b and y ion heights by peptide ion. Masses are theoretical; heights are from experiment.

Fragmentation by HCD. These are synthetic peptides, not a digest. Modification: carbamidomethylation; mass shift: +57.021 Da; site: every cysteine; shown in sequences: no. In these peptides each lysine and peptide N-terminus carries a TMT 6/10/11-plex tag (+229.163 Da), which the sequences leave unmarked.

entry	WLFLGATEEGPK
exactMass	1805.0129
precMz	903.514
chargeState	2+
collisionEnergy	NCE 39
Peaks
376.276 23 (y(1))
416.250 100 (b(1))
473.328 40 (y(2))
529.334 90 (b(2))
530.350 83 (y(3))
659.393 26 (y(4))
676.402 71 (b(3))
788.435 12 (y(5))
789.486 28 (b(4))
846.508 22 (b(5))
889.483 18 (y(6))
917.545 14 (b(6))
960.520 9 (y(7))
1017.541 31 (y(8))
1130.625 15 (y(9))
1147.635 6 (b(8))
1276.677 6 (b(9))
1277.694 14 (y(10))
1333.699 2 (b(10))
1390.778 6 (y(11))
//

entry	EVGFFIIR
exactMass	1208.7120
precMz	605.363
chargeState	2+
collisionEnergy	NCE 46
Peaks
175.119 77 (y(1))
288.203 10 (y(2))
359.213 45 (b(1))
401.287 5 (y(3))
458.281 17 (b(2))
515.303 73 (b(3))
548.355 5 (y(4))
662.371 100 (b(4))
695.424 3 (y(5))
752.445 8 (y(6))
809.440 40 (b(5))
851.514 18 (y(7))
922.524 3 (b(6))
//

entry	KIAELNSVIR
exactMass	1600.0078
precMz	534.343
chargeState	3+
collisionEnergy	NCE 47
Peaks
175.119 86 (y(1))
288.203 13 (y(2))
294.218 29 (b(1) 2+)
350.760 19 (b(2) 2+)
386.278 33 (b(3) 2+)
387.271 7 (y(3))
450.800 100 (b(4) 2+)
474.303 10 (y(4))
507.342 30 (b(5) 2+)
564.363 43 (b(6) 2+)
587.428 10 (b(1))
588.346 9 (y(5))
607.879 7 (b(7) 2+)
700.512 3 (b(2))
701.430 14 (y(6))
771.549 3 (b(3))
830.473 4 (y(7))
900.592 7 (b(4))
901.510 7 (y(8))
1013.676 2 (b(5))
1014.594 8 (y(9))
1127.719 1 (b(6))
1214.751 2 (b(7))
//

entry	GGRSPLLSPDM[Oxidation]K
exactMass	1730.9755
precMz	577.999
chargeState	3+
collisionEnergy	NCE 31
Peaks
250.661 8 (b(3) 2+)
294.177 13 (b(4) 2+)
368.199 35 (y(4) 2+)
376.276 11 (y(1))
399.245 9 (b(6) 2+)
411.715 14 (y(5) 2+)
455.787 19 (b(7) 2+)
499.303 36 (b(8) 2+)
500.314 5 (b(3))
523.311 29 (y(2))
547.830 2 (b(9) 2+)
573.326 27 (y(8) 2+)
605.343 100 (b(10) 2+)
638.338 5 (y(3))
678.861 3 (b(11) 2+)
735.391 21 (y(4))
797.483 3 (b(6))
822.423 11 (y(5))
910.567 8 (b(7))
935.507 3 (y(6))
997.599 11 (b(8))
1145.644 4 (y(8))
1209.679 2 (b(10))
//

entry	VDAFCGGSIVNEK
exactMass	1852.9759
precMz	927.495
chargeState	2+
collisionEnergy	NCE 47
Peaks
329.239 21 (b(1))
376.276 17 (y(1))
444.266 100 (b(2))
505.318 6 (y(2))
515.303 31 (b(3))
619.361 7 (y(3))
662.371 14 (b(4))
718.430 4 (y(4))
822.402 5 (b(5))
879.423 5 (b(6))
936.445 9 (b(7))
1023.477 7 (b(8))
//